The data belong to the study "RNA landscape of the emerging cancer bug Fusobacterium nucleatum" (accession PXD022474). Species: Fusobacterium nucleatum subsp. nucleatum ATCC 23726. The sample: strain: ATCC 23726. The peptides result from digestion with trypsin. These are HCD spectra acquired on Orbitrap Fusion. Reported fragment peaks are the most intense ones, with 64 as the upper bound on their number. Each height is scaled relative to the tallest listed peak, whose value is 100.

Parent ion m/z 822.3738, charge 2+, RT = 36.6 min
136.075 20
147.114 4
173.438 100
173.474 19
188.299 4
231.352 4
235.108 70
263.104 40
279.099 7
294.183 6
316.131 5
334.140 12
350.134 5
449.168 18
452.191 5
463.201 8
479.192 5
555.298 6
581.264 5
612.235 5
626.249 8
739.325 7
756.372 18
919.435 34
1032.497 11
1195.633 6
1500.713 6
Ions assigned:
ion	m/z
y1	147.11
y2	294.18
y4	555.30
y6	756.37
y7	919.44
b2	263.10
b3	334.14
b4	449.17
b5	612.24
b3-H2O	316.13
a2	235.11
internal DY	279.10
internal ADY	350.13
internal YSNN	479.19
immonium Y	136.08
Putative peptide: DFADYIYSNNFFK
Confidence: confident, 99%
Chemical formula: C79H102N16O23 | Calculated mass: 1642.7304 Da | Precursor error: +1.6 ppm | Matched intensity: 58% | Backbone bonds with an ion: 9 of 12 | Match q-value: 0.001 | Protein: Major outer membrane protein (HMPREF0397_1003, D5RCR8) | Organism: Fusobacterium nucleatum | Neutral mass: 1642.733 Da | Order not fixed by the main ion series: D1-F2, S8-N9, N10-F11